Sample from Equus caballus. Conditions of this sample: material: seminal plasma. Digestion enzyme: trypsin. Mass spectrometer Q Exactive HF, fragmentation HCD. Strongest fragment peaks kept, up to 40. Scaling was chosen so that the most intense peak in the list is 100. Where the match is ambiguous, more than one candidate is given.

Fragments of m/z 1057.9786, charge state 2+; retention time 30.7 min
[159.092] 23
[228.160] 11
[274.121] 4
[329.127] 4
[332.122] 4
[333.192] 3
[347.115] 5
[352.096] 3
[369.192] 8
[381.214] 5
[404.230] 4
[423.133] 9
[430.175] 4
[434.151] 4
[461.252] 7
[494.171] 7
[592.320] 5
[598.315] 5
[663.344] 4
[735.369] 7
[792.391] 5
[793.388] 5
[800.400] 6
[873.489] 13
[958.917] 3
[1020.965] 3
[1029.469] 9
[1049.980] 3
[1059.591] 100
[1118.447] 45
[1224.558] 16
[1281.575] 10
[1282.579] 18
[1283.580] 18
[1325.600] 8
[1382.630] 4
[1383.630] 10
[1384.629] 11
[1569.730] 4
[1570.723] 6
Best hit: ISWC(cam)SVTPNYDH(cam)HGAWK
Match confidence: doubtful
Runners-up: ISWC(cam)SVTPNYD(cam)HHGAWK (doubtful)
Annotation, assuming the first: 159.092 Imm-W | 333.192 y2 | 369.192 b3-H2O | 404.230 y3 | 461.252 y4 | 598.315 y5 | 792.391 y6 | 1281.575 y10 | 1382.630 y11